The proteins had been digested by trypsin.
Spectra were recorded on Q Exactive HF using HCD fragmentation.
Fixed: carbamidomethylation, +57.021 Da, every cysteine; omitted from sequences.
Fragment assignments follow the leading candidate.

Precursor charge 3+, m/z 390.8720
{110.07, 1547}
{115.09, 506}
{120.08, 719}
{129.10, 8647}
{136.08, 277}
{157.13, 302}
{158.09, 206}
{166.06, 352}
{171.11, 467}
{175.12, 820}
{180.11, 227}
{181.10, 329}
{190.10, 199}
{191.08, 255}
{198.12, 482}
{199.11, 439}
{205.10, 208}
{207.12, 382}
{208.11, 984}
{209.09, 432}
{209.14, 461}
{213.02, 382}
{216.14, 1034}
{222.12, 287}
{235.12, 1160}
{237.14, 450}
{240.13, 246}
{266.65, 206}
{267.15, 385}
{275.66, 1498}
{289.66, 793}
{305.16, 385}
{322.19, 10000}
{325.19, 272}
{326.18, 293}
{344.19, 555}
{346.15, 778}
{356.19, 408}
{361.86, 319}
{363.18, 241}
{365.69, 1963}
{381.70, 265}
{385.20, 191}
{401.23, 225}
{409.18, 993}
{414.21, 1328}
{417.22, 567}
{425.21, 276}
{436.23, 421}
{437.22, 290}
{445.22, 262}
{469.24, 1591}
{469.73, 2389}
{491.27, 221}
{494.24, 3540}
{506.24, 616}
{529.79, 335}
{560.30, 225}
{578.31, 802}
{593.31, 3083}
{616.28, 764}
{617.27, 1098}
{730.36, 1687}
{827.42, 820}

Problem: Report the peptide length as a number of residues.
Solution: Residues: 10.

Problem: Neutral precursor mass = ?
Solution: 1169.594 Da [(m/z − 1.00728) × 3].

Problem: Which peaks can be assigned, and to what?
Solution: 175.12 [y1], 322.19 [y2], 437.22 [y3], 494.24 [y4], 593.31 [y5], 730.36 [y6], 365.69 [y6++], 827.42 [y7], 414.21 [y7++], 361.86 [y9+++], 216.14 [b2], 344.19 [b3], 578.31 [b5], 289.66 [b5++], 425.21 [b8++], 158.09 [y1-NH3], 305.16 [y2-NH3], 469.24 [y8-H2O++], 469.73 [y8-NH3++], 198.12 [b2-H2O], 199.11 [b2-NH3], 326.18 [b3-H2O], 560.30 [b5-H2O], 385.20 [precursor-NH3+++], 207.12 [internal PH-CO], 209.14 [internal HV-CO], 235.12 [internal PH], 237.14 [internal HV], 363.18 [internal QPH], 409.18 [internal HVGD], 491.27 [internal KQPH], 506.24 [internal PHVGD], 110.07 [immonium H], 120.08 [immonium F]

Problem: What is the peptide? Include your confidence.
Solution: SKQPHVGDFR
Confidence: confident, 99%